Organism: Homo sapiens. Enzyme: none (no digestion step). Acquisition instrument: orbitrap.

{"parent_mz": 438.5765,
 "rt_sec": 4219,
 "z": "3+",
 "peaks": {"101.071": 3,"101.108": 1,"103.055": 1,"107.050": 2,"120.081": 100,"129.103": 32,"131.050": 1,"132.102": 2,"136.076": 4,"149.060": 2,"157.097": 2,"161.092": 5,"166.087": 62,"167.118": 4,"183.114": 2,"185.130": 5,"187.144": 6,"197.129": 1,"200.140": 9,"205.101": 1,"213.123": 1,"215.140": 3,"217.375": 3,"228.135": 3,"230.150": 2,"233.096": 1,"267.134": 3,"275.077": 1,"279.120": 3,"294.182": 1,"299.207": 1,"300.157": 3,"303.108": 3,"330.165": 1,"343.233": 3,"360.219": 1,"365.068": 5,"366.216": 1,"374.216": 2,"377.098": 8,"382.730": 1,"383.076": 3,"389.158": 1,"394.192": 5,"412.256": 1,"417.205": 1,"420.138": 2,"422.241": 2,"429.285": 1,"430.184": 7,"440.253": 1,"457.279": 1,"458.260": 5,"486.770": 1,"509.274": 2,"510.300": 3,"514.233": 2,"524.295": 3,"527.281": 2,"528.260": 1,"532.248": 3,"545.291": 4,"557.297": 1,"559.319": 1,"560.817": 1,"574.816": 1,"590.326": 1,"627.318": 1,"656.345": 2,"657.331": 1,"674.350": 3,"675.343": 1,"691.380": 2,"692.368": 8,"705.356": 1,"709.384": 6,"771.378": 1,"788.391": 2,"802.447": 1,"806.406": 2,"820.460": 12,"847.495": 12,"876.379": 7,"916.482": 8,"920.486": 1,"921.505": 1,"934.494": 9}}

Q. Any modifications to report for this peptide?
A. The answer is no.

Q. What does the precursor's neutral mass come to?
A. 1312.708 Da, the result of (m/z minus 1.00728) times 3.

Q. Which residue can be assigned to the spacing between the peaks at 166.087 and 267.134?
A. It works out to 101.047, which fits threonine (T) (residue mass 101.048).

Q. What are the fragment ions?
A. 101.108 a1; 120.081 immonium F; 166.087 y1; 187.144 internal-TL-CO; 197.129 internal-TL-H2O; 200.140 internal-NL-CO; 213.123 b2-NH3; 215.140 internal-TL; 228.135 internal-NL; 230.150 b2; 267.134 y2; 330.165 internal-TLD; 343.233 b3; 440.253 b4-H2O; 457.279 internal-KNLT; 458.260 b4; 524.295 b9^2; 527.281 b5-H2O; 528.260 b5-NH3; 545.291 b5; 574.816 b10^2; 674.350 b6-H2O; 675.343 b6-NH3; 692.368 b6; 802.447 b7-H2O; 820.460 b7; 916.482 b8-H2O; 934.494 b8

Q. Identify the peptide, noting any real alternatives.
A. KTLDSFKNLTF (confidence 99%)

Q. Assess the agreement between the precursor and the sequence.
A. Calc. m/z 438.5748, error +3.8 ppm.

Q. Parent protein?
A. Girdin (CCDC88A, Q3V6T2), residues 677 to 687.